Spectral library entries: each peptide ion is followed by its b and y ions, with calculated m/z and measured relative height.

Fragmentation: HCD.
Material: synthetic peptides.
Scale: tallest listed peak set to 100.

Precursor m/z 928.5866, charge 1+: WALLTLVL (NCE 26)
```
[231.170,11] = y2
[258.124,40] = b2
[371.208,100] = b3
[445.302,11] = y4
[484.292,41] = b4
[558.386,9] = y5
[585.340,83] = b5
[698.424,92] = b6
[797.492,88] = b7
```

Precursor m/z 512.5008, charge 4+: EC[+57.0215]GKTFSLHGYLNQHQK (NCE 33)
```
[147.113,63] = y1
[206.619,9] = y3 2+
[275.171,38] = y2
[290.081,21] = b2
[375.525,41] = y9 3+
[384.212,14] = y6 2+
[412.230,69] = y3
[442.230,13] = y11 3+
[465.743,9] = y7 2+
[475.197,7] = b4
[491.253,10] = y12 3+
[494.254,83] = y8 2+
[540.289,19] = y4
[559.258,22] = b10 2+
[562.783,100] = y9 2+
[586.641,20] = y15 3+
[634.297,31] = b16 3+
[639.984,25] = y16 3+
[654.332,78] = y5
[662.841,45] = y11 2+
[697.332,10] = b12 2+
[736.376,26] = y12 2+
[767.416,29] = y6
[786.900,38] = y13 2+
[930.479,13] = y7
[987.501,53] = y8
```

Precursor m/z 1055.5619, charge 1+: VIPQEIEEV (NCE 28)
```
[213.160,2] = b2
[247.129,1] = y2
[376.171,1] = y3
[438.271,1] = b4
[567.314,11] = b5
[618.298,2] = y5
[680.398,8] = b6
[746.357,2] = y6
[809.440,4] = b7
[843.409,100] = y7
[938.483,5] = b8
[956.494,1] = y8
```

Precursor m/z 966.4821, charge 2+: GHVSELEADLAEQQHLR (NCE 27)
```
[175.119,27] = y1
[195.088,79] = b2
[288.203,13] = y2
[294.156,100] = b3
[425.262,23] = y3
[510.231,41] = b5
[553.320,17] = y4
[623.315,59] = b6
[681.379,28] = y5
[752.357,58] = b7
[810.422,36] = y6
[819.908,7] = y14 2+
[823.394,41] = b8
[869.442,50] = y15 2+
[881.459,45] = y7
[937.971,8] = y16 2+
[938.421,48] = b9
[994.543,51] = y8
[1051.505,41] = b10
[1109.570,65] = y9
[1122.543,22] = b11
[1180.607,79] = y10
[1251.585,13] = b12
[1309.650,88] = y11
[1379.644,13] = b13
[1422.734,53] = y12
[1507.702,13] = b14
[1551.776,24] = y13
[1638.808,87] = y14
[1737.877,27] = y15
[1757.845,12] = b16
```

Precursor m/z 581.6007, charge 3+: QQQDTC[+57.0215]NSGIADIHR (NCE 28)
```
[175.119,25] = y1
[257.124,4] = b2
[306.167,22] = y5 2+
[312.178,16] = y2
[362.709,7] = y6 2+
[391.219,14] = y7 2+
[425.262,16] = y3
[434.735,7] = y8 2+
[491.757,12] = y9 2+
[540.289,35] = y4
[571.772,20] = y10 2+
[611.326,100] = y5
[622.296,14] = y11 2+
[679.810,22] = y12 2+
[724.410,14] = y6
[743.839,16] = y13 2+
[781.432,50] = y7
[868.464,29] = y8
[982.506,15] = y9
```

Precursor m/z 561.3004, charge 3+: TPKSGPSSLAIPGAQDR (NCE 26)
```
[175.119,4] = y1
[199.108,2] = b2
[290.146,1] = y2
[322.162,43] = y6 2+
[327.203,1] = b3
[371.690,3] = b8 2+
[378.704,4] = y7 2+
[414.235,3] = b4
[428.232,11] = b9 2+
[463.751,26] = b10 2+
[489.242,1] = y4
[520.293,10] = b11 2+
[546.263,7] = y5
[643.316,100] = y6
[754.391,2] = b16 2+
[756.400,6] = y7
[827.437,6] = y8
[855.457,4] = b9
[926.494,22] = b10
[1039.578,9] = b11
```

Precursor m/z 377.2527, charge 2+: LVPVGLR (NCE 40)
```
[175.119,70] = y1
[213.160,6] = b2
[271.176,18] = y5 2+
[288.203,5] = y2
[345.224,88] = y3
[444.293,100] = y4
[541.346,78] = y5
[640.414,1] = y6
```

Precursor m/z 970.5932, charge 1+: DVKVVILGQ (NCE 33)
```
[147.076,18] = y1
[204.098,6] = y2
[215.103,3] = b2
[317.182,10] = y3
[343.198,24] = b3
[430.266,3] = y4
[442.266,100] = b4
[529.334,3] = y5
[541.334,61] = b5
[654.419,35] = b6
[756.498,2] = y7
[767.503,17] = b7
[824.524,5] = b8
```